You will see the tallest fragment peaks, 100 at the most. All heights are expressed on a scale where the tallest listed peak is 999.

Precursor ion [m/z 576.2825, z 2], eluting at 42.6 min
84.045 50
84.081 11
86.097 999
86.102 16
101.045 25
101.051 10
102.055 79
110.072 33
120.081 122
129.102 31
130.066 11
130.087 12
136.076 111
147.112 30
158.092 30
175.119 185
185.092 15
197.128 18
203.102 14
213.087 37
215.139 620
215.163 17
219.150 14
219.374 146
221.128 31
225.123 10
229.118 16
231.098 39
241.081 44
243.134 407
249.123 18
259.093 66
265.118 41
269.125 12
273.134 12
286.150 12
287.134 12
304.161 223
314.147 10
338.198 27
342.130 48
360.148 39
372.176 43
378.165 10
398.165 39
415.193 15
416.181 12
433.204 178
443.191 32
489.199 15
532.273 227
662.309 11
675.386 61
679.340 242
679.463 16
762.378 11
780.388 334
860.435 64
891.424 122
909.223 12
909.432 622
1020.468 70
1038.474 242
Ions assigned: 86.097 is immonium L/I | 909.432 is y7 | 215.139 is a2 | 243.134 is b2 | 780.388 is y6 | 679.340 is y5 | 1038.474 is y8 | 532.273 is y4 | 304.161 is y2 | 175.119 is y1 | 433.204 is y3 | 120.081 is immonium F | 891.424 is y7-H2O | 102.055 is immonium E | 1020.468 is y8-H2O | 259.093 is internal EE | 84.045 is immonium E-H2O | 241.081 is internal EE-H2O | 372.176 is b3 | 231.098 is internal ET | 213.087 is internal ET-H2O | 221.128 is internal TF-CO | 158.092 is y1-NH3 | 249.123 is internal TF | 229.118 is internal VE | 415.193 is y3-H2O | 203.102 is internal ET-CO | 416.181 is y3-NH3 | 286.150 is y2-H2O | 287.134 is y2-NH3 | 662.309 is y5-NH3 | 762.378 is y6-H2O | 378.165 is internal ETF | 225.123 is b2-H2O
Call: IEETFVEER
Estimated confidence: near certain, 99%
Alternative assignments: none close
Molecular formula: C50H78N12O19 | Share of listed intensity explained: 85% | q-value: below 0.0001 | Protein: Titin (sls, M9PEA0) | Protein positions: 7613-7621 | Organism: Drosophila melanogaster

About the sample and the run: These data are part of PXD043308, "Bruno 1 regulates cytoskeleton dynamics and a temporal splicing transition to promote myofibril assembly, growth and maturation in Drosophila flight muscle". The sample analysed here came from Drosophila melanogaster. Sample conditions: material: flight muscle. Protease: trypsin. Note that the data were acquired on Q Exactive HF with HCD fragmentation.